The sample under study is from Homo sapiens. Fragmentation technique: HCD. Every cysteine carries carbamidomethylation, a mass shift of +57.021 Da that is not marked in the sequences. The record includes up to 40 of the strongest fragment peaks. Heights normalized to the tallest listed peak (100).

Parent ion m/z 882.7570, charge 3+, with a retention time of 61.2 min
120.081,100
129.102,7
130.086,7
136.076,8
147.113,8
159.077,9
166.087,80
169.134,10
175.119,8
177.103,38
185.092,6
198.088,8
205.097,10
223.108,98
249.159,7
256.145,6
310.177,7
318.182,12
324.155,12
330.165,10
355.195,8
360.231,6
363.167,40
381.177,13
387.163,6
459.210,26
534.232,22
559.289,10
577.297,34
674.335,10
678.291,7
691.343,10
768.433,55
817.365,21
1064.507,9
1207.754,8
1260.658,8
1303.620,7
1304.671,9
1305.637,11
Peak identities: 166.087 [y1 +F], 223.108 [y2 +G], 324.155 [y3 +T], 381.177 [y4 +G], 577.297 [y6 +PV], 691.343 [y7 +N], 387.163 [b3 +DRD], 534.232 [b4 +F], 817.365 [b6 +PW], 205.097 [y2-H2O], 363.167 [y4-H2O], 559.289 [y6-H2O], 1064.507 [y10-H2O], 159.077 [int. GT], 120.081 [immonium F], 136.076 [immonium Y]
Peptide matches:
#1 DRDFPWTTTLSMLYIDNPVGTGF 90%
PTMs: none; Elemental formula: C121H176N28O37S; Calculated mass: 2645.2472 Da; Precursor mass error: +0.7 ppm; Matched intensity: 62%; Protein's organism: Homo sapiens; Observed mass: 2645.249 Da